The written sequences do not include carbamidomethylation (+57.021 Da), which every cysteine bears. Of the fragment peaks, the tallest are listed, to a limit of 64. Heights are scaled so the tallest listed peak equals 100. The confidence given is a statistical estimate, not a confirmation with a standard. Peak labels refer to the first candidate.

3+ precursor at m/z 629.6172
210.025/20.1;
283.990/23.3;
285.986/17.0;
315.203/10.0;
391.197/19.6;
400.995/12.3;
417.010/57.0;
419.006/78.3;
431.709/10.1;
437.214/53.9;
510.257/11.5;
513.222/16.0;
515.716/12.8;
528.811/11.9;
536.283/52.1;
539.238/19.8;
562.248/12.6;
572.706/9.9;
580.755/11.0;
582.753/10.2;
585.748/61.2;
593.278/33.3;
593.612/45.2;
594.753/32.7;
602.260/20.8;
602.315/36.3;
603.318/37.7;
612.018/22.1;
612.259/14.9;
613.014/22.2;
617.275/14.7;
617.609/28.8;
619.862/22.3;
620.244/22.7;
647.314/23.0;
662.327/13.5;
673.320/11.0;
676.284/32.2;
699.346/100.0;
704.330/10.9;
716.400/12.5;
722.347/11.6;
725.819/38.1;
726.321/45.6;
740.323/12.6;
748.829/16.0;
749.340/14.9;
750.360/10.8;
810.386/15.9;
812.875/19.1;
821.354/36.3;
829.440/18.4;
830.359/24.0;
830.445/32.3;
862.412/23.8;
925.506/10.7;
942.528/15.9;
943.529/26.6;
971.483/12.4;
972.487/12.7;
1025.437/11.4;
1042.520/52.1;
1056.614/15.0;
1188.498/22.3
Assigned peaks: {"391.197": "b3", "431.709": "y6^2", "437.214": "y3", "536.283": "y4", "562.248": "y8^2", "617.275": "y9-H2O^2", "699.346": "y5", "748.829": "y12^2", "821.354": "y13-H2O^2", "830.359": "y13^2", "862.412": "y6", "1025.437": "b9", "1188.498": "b10"}
Interpretation: NLYTSGQCTYYVFDR (99%)
PTMs: only the fixed ones | Theoretical neutral mass: 1885.8305 Da | Precursor mass error: -0.4 ppm | Explained intensity: 25% | Bond coverage: 7 of 14

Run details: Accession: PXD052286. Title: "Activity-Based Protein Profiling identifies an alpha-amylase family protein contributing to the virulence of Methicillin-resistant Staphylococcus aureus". The material is from Staphylococcus aureus. Proteins were cut into peptides with trypsin. Instrument: LTQ Orbitrap; fragmentation: CID.